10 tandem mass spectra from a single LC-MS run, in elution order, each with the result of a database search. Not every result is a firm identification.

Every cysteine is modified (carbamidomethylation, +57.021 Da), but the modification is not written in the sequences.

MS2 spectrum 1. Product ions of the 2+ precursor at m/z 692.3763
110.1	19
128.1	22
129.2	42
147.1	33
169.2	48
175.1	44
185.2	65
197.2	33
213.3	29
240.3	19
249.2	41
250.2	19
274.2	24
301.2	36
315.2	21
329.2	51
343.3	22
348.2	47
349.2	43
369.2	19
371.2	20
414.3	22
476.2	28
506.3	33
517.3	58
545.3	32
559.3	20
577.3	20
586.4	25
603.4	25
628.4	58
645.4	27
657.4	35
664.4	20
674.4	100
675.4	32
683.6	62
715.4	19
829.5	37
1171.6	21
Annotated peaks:
- 147.1: y1 +K
- 343.3: y3 +VP
- 414.3: y4 +A
- 274.2: b3 +SGE
- 586.4: b6 +SPK
- 129.2: y1-H2O
- 683.6: parent-H2O++
Leading candidate: SGESPKVGDLAVPK (weak) or SLTENPPQASVIK (very weak)
More than one sequence is compatible with the scan.

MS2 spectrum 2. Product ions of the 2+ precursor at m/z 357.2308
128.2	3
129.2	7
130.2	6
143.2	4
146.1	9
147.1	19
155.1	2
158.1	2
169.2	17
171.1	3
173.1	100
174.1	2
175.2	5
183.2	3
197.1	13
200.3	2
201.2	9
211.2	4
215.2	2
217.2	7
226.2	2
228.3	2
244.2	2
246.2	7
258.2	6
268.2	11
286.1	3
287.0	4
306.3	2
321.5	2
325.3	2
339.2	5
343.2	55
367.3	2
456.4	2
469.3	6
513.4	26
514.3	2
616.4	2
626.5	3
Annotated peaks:
- 147.1: y1 +K
- 246.2: y2 +V
- 343.2: y3 +P
- 456.4: y4 +L
- 513.4: y5 +G
- 626.5: y6 +L
- 201.2: b2 +SL
- 258.2: b3 +G
- 129.2: y1-H2O
- 228.3: y2-H2O
- 325.3: y3-H2O
- 183.2: b2-H2O
- 173.1: a2
- 514.3: y5 isotope
Leading candidate: SLGLPVK (strong)

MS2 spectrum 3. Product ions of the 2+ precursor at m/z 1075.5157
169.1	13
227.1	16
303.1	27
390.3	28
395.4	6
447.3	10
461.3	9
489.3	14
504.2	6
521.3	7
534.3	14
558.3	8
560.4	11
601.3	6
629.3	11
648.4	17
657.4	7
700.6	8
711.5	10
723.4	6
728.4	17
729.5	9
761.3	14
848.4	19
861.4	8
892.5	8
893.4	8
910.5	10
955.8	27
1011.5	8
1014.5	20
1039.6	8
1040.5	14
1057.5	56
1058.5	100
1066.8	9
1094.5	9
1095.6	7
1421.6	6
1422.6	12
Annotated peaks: no assignments
Leading candidate: no peptide assigned

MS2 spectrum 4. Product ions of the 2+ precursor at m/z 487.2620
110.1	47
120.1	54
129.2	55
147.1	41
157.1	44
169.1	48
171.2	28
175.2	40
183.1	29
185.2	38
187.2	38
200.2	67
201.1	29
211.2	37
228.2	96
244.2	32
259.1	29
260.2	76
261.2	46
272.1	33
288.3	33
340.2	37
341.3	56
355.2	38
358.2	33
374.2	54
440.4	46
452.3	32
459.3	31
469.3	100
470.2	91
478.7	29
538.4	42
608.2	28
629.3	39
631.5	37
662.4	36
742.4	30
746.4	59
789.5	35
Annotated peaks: no assignments
Leading candidate: unidentified

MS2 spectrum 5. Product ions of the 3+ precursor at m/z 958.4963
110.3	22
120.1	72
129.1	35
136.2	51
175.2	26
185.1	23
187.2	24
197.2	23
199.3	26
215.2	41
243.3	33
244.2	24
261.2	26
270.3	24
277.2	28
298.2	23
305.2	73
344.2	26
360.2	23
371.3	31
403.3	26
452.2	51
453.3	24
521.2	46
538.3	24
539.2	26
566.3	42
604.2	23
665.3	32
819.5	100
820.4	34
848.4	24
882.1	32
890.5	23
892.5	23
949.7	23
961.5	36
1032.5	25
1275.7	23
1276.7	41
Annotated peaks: no assignments
Leading candidate: no reliable match

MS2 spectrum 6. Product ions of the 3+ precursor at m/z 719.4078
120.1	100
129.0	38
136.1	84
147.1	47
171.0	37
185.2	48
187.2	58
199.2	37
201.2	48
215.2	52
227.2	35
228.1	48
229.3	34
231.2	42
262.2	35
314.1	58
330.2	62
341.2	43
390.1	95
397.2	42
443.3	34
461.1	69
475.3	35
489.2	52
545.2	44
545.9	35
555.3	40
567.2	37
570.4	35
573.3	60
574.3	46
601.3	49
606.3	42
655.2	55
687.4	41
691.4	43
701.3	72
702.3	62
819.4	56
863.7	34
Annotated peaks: no assignments
Leading candidate: unidentified

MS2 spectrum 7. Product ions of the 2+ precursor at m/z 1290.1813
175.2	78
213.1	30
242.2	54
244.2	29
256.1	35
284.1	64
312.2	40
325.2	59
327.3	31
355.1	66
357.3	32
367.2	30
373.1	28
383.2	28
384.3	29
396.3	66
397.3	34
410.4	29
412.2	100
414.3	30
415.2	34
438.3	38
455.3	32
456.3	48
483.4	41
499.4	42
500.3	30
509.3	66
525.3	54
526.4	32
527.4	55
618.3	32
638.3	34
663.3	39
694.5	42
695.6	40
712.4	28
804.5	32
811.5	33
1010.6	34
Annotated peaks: no assignments
Leading candidate: not identified

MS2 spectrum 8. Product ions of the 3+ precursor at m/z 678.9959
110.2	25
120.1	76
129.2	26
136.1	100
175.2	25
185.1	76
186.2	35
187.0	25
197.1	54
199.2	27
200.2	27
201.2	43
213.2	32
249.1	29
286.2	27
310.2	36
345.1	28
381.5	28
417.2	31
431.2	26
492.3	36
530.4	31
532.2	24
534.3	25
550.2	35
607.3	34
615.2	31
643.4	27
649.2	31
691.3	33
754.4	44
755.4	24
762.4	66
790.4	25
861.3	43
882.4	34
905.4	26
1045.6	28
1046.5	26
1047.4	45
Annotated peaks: no assignments
Leading candidate: not identified

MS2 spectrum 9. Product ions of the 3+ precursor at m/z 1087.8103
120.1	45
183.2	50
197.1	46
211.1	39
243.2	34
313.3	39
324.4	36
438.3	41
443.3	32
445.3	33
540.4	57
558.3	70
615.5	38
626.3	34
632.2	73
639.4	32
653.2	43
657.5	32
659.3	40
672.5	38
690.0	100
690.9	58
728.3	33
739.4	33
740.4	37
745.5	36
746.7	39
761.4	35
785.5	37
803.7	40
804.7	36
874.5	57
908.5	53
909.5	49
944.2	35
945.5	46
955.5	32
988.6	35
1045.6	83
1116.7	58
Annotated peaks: no assignments
Leading candidate: no confident match

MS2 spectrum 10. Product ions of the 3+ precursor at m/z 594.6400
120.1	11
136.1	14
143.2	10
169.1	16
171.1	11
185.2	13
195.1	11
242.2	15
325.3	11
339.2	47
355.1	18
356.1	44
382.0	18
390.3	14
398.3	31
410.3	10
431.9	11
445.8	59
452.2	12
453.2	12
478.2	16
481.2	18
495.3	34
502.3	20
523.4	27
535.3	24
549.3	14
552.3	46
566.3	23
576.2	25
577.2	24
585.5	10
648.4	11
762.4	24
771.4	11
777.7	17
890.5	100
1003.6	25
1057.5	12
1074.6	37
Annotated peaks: no assignments
Leading candidate: none found

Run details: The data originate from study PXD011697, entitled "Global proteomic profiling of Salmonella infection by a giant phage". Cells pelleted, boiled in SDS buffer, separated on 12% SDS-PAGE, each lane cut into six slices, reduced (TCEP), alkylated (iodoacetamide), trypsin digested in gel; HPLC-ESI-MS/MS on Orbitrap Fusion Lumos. Sample details: organism: Salmonella enterica serovar Typhimurium; material: cells; medium: M9CA medium with glucose. The peptides come from proteins digested with trypsin. Acquisition instrument: Orbitrap Fusion Lumos. Fragment tolerance: 0.5 m/z.